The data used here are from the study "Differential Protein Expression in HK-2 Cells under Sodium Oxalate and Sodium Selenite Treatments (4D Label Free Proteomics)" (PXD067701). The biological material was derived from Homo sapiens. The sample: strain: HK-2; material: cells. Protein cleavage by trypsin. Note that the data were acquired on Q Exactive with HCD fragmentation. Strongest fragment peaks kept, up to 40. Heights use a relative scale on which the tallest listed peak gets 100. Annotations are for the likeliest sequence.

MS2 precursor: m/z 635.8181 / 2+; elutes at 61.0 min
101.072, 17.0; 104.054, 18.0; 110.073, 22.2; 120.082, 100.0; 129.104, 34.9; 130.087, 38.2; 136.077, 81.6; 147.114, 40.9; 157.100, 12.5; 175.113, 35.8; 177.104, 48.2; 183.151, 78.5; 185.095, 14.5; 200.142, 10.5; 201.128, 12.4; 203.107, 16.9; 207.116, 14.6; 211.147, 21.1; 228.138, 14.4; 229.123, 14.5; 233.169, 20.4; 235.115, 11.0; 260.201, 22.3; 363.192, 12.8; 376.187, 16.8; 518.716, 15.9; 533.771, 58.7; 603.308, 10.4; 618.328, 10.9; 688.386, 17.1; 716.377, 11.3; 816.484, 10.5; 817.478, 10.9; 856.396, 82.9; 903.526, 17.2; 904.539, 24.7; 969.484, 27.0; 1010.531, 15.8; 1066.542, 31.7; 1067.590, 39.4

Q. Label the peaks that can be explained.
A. immonium F (120.08) | y1-H2O (129.10) | y1-NH3 (130.09) | immonium Y (136.08) | y1 (147.11) | a2 (177.10) | int(PI-CO) (183.15) | int(PI) (211.15) | y3 (363.19) | y9²⁺ (533.77) | y7 (856.40) | y8 (969.48) | y9 (1066.54)

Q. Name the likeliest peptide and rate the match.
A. GFPIGC(cam)YITDK
Estimated confidence: 99%

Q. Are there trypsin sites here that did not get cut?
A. No missed sites.

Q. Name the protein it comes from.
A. Transmembrane 9 superfamily member 2 (TM9SF2, Q99805), residues 177 to 187.

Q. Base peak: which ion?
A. Peak m/z 120.082 -> immonium F: the immonium ion of phenylalanine.